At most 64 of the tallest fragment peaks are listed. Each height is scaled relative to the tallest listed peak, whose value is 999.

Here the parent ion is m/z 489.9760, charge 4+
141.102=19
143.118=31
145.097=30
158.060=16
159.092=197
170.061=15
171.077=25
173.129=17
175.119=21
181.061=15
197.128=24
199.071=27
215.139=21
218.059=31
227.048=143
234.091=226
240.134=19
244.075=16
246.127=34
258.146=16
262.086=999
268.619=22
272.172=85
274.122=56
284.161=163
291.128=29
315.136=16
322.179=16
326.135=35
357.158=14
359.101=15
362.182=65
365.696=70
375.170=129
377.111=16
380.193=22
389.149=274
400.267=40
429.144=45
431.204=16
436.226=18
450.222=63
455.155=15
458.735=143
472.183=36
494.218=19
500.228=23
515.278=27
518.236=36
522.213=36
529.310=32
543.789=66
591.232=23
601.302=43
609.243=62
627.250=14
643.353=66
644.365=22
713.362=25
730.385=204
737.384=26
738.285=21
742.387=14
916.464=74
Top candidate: EIHC(cam)SEN(deam)GLWSNEKPR - 99%
Modifications: carbamidomethylation on C4 and deamidation on N7
Calculated monoisotopic mass: 1955.8796 Da
Precursor error: -2.4 ppm
Intensity explained: 35%
From protein: Complement factor H (Cfh, P06909)
Location: 189-204
Order taken from the database: E1-H3, C4-S5
Identified fragments:
159.092  imm W
175.119  y1
215.139  a2
272.172  y2
322.179  y5++
359.101  internal-C(cam)SE-H2O
362.182  b3-H2O
365.696  y6++
377.111  internal-C(cam)SE
380.193  b3
400.267  y3
450.222  y7-NH3++
458.735  y7++
515.278  y8++
522.213  b4-H2O
529.310  y4
543.789  y9++
601.302  y10++
609.243  b5-H2O
627.250  b5
643.353  y5
713.362  y6-NH3
730.385  y6
738.285  b6-H2O
916.464  y7

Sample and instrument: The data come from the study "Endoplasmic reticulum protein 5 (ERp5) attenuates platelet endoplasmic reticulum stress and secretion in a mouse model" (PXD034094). The analysed material came from Mus musculus. The study asks how loss of the intracellular protein disulphide isomerase ERp5 (Pdia6) affects platelet ER stress and secretion, using mice with a platelet-specific ERp5 knockout (Pf4Cre+/ERp5fl/fl) and wild-type controls. Platelet lysates and thrombin-activated releasates were profiled by label-free proteomics. The sample: genotype: wild type; material: platelet releasate; treatment: thrombin 0.5 U/ml; time: 5 min; sex: male. The protease here was trypsin. Instrument and fragmentation method: Q Exactive HF, HCD.